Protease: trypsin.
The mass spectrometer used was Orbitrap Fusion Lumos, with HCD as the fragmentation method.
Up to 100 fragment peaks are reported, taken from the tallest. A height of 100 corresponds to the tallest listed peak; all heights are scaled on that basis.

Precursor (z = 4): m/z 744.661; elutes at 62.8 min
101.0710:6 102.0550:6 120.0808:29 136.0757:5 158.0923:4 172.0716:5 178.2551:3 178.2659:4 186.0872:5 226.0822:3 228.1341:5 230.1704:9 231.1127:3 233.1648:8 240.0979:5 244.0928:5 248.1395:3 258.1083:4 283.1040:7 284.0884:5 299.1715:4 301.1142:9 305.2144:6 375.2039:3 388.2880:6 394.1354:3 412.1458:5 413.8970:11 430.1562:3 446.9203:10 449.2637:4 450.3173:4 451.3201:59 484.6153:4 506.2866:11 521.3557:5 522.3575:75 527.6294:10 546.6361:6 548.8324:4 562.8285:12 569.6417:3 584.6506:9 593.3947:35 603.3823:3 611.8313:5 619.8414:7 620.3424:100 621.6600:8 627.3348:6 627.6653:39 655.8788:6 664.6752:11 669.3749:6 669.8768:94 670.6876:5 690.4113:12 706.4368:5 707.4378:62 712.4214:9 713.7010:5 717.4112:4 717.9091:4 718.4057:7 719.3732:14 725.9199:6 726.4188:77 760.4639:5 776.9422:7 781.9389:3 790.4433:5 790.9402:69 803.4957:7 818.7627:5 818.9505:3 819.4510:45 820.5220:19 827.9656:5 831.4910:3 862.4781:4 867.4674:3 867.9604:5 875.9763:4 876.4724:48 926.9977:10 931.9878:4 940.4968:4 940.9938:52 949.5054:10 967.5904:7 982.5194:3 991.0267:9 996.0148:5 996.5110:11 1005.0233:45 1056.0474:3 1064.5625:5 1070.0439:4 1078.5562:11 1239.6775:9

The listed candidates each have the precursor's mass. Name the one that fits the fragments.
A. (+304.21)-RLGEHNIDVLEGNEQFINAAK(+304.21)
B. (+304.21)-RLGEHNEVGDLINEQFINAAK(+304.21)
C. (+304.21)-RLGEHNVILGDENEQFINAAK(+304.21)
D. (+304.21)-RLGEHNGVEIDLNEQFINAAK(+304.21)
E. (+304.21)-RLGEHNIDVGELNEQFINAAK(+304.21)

Answer: A
b and y ions matched: 29 for A, 24 for B, 20 for C, 21 for D and 27 for E.

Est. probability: 99%
Explained peaks: imm. Q (101.0710), imm. E (102.0550), imm. F (120.0808), internal NA-CO (158.0923), internal GN (172.0716), internal NA (186.0872), internal NE-H2O (226.0822), internal NI (228.1341), internal EQ-H2O (240.0979), internal NE (244.0928), internal EQ (258.1083), internal EGN-H2O (283.1040), internal INA (299.1715), internal EGN (301.1142), whole tag (305.2144), internal FIN (375.2039), b8^3+ (413.8970), internal EGNE (430.1562), b9^3+ (446.9203), b5^2+ (449.2637), y1 (451.3201), b10^3+ (484.6153), b6^2+ (506.2866), y2 (522.3575), b11^3+ (527.6294), b12^3+ (546.6361), b7^2+ (562.8285), b13^3+ (584.6506), y3 (593.3947), b8-NH3^2+ (611.8313), b8^2+ (620.3424), b14^3+ (627.6653), b9^2+ (669.8768), y4-NH3 (690.4113), y4 (707.4378), b10-H2O^2+ (717.4112), b10-NH3^2+ (717.9091), b10-NH3^2+ isotope (718.4057), b16^3+ (719.3732), b10^2+ (726.4188), b4 (760.4639), b11-H2O^2+ (781.9389), b11^2+ (790.9402), y5-NH3 (803.4957), b19^3+ (818.7627), b12^2+ (819.4510), y5 (820.5220), b13-H2O^2+ (867.4674), b13-NH3^2+ (867.9604), b13^2+ (876.4724), b14-H2O^2+ (931.9878), b14^2+ (940.9938), y6 (967.5904), b15-H2O^2+ (996.0148), b15-NH3^2+ (996.5110), b15^2+ (1005.0233), b16-NH3^2+ (1070.0439), b16^2+ (1078.5562), b8 (1239.6775)